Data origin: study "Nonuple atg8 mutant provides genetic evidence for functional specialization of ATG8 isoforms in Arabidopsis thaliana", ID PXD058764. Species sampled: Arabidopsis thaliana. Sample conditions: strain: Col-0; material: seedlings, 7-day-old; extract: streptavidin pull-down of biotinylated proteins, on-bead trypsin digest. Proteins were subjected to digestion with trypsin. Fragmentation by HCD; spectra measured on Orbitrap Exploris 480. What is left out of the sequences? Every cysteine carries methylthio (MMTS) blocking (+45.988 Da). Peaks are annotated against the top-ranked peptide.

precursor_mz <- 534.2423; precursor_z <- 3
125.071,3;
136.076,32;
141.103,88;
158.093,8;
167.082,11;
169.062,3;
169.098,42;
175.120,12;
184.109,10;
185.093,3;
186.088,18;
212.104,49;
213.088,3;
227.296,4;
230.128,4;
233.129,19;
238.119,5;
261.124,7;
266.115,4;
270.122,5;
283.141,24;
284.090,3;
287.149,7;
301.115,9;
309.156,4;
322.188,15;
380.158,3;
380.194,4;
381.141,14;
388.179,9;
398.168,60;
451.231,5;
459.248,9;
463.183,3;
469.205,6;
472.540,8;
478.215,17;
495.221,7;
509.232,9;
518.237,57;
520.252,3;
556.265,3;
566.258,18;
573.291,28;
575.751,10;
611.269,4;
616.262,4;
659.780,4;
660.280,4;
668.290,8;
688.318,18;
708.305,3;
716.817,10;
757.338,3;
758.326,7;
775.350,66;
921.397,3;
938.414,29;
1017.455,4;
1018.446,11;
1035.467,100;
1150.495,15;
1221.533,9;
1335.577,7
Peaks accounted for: y1 (175.120); y2 (322.188); y3 (459.248); y3^2+ (230.128); y4 (573.291); y4^2+ (287.149); y5 (688.318); y6 (775.350); y6^2+ (388.179); y7 (938.414); y8 (1035.467); y8^2+ (518.237); y9 (1150.495); y9^2+ (575.751); y10 (1221.533); y10^2+ (611.269); y11 (1335.577); y11^2+ (668.290); y12^2+ (716.817); y12^3+ (478.215); b2 (169.098); b4 (380.194); b5 (451.231); b6 (566.258); y1-17 (158.093); y4-17 (556.265); y6-18 (757.338); y6-17 (758.326); y8-18 (1017.455); y8-17 (1018.446); y8-18^2+ (509.232); y11-17^2+ (659.780); y12-17^2+ (708.305); a2 (141.103); int(PN-28) (184.109); int(DP-28) (185.093); int(NA) (186.088); int(PN) (212.104); int(DP) (213.088); int(PY-28) (233.129); int(PY) (261.124); int(APN) (283.141); int(NAD) (301.115); int(PNAD) (398.168); int(DPYS) (463.183); int(PNADP) (495.221); immonium Y (136.076); y11-17^2+ iso1 (660.280)
Call: PAPNADPYSDNHFR
How sure: 99%
Elemental formula: C70H97N21O23 | Theoretical neutral mass: 1599.7066 Da | Error: -1.0 ppm | Intensity explained: 91% | Cleavages seen: 12 of 13 | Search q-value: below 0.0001 | Protein match: Phragmoplastin DRP1C (DRP1C, Q8LF21) | Taxon: Arabidopsis thaliana | Precursor neutral mass: 1599.705 Da | Termini: one end was not made by the enzyme | Order not fixed by the main ion series: P1-A2